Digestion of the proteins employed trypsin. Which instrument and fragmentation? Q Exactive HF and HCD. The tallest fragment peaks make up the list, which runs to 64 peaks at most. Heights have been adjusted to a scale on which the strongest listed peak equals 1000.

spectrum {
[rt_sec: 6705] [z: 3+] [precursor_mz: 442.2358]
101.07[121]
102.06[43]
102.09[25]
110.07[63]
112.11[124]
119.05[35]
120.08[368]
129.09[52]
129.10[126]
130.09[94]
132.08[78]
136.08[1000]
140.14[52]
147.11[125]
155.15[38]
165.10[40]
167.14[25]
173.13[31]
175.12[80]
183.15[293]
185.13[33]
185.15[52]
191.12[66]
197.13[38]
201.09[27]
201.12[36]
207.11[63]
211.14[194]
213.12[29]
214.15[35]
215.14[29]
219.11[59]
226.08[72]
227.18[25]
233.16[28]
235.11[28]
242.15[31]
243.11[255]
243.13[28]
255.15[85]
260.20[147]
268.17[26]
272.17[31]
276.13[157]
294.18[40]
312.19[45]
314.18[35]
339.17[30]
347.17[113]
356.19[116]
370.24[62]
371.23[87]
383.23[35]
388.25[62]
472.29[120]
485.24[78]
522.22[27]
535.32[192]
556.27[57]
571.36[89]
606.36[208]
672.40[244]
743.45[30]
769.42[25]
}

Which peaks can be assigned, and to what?
101.07 [immonium Q] | 102.06 [immonium E] | 120.08 [immonium F] | 129.10 [y1-18] | 130.09 [y1-17] | 136.08 [immonium Y] | 147.11 [y1] | 191.12 [int(AF-28)] | 201.09 [int(EA)] | 207.11 [int(AY-28)] | 214.15 [int(QL-28)] | 215.14 [int(LE-28)] | 219.11 [int(AF)] | 226.08 [b2-17] | 235.11 [int(AY)] | 242.15 [int(QL)] | 243.11 [b2] | 243.13 [int(LE)] | 260.20 [y2] | 268.17 [y4^2] | 276.13 [int(FQ)] | 339.17 [b3-17] | 347.17 [int(AFQ)] | 356.19 [b3] | 370.24 [y3-18] | 371.23 [y3-17] | 388.25 [y3] | 485.24 [b4] | 535.32 [y4] | 556.27 [b5] | 606.36 [y5] | 769.42 [y6]

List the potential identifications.
#1 NQLEAYAFQIK (prob. 99%)

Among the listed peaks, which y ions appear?
y1, y2, y3, y4, y5 and y6.

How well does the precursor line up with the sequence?
By calculation the m/z is 442.2347, which means an error of +2.5 ppm.